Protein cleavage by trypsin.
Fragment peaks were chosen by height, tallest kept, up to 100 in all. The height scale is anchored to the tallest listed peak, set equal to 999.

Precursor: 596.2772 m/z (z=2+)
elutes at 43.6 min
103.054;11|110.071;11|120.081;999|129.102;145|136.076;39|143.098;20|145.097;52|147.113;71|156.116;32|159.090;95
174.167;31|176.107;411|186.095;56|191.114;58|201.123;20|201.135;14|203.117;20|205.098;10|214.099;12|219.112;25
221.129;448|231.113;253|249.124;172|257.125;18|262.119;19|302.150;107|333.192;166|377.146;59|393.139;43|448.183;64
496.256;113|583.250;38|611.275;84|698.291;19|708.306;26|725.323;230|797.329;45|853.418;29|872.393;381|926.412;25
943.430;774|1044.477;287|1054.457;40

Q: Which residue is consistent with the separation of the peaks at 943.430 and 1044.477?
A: Difference 101.047, in line with threonine (T) (residue mass 101.048).

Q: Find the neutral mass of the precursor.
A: 1190.540 Da, the result of (m/z minus 1.00728) times 2.

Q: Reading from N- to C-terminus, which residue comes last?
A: Lysine (K).

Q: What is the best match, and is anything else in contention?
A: FTAFNDYWK
Est. probability: 99%

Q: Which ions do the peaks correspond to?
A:
Imm-F	120.081
y1-18	129.102
Imm-Y	136.076
y1	147.113
Imm-W	159.090
AF internal	219.112
a2	221.129
b2-18	231.113
b2	249.124
FN internal	262.119
b3-18	302.150
y2	333.192
FND internal	377.146
NDY internal	393.139
AFND internal	448.183
y3	496.256
y4	611.275
y5-17	708.306
y5	725.323
y6	872.393
y7-17	926.412
y7	943.430
y8	1044.477

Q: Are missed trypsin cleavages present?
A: No.

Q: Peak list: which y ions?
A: y1, y2, y3, y4, y5, y6, y7 and y8.

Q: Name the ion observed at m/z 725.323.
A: m/z 725.323 is y5: the last 5 residues (NDYWK), charge 1+.

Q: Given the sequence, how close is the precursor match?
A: The mass error is +0.2 ppm, as the calculated m/z is 596.2771.